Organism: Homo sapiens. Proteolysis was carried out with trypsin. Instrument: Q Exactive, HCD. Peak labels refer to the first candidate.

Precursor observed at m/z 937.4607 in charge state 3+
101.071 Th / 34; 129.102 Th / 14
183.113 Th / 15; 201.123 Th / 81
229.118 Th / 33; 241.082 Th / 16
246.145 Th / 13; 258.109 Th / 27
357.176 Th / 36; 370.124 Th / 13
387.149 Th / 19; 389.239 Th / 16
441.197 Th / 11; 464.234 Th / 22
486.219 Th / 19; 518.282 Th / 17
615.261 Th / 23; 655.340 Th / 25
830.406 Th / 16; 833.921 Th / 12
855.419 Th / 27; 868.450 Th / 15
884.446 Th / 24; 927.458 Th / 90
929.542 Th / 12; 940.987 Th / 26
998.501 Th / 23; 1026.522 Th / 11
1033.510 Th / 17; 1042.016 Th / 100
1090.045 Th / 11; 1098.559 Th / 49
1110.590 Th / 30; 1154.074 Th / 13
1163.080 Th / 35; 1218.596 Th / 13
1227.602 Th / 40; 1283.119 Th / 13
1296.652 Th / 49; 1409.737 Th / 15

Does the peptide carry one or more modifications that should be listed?
Yes, this peptide carries deamidation on N1.

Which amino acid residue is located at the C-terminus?
Lysine, K.

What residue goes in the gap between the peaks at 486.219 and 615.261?
The gap equals 129.042 and corresponds to glutamate (E), which has a residue mass of 129.043.

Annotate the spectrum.
imm. Q (101.071), y1-H2O (129.102), a2 (201.123), b2 (229.118), int(QE) (258.109), b3 (357.176), int(QEE) (387.149), y3 (389.239), b4 (486.219), y4 (518.282), b5 (615.261), y5 (655.340), y15²⁺ (833.921), y7 (868.450), y16²⁺ (884.446), y17²⁺ (940.987), y18²⁺ (998.501), y19-NH3²⁺ (1033.510), y19²⁺ (1042.016), y20-NH3²⁺ (1090.045), y20²⁺ (1098.559), y10 (1110.590), y21-H2O²⁺ (1154.074), y21²⁺ (1163.080), y22-H2O²⁺ (1218.596), y22²⁺ (1227.602), y23-NH3²⁺ (1283.119), y12 (1296.652), y13 (1409.737)

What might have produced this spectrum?
N(deam)LQEEISDLTEQLGEGGKNVHELEK (95%)

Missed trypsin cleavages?
1, located after K18.

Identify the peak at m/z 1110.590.
m/z 1110.590: y10, the last 10 residues (GGKNVHELEK), charge 1+.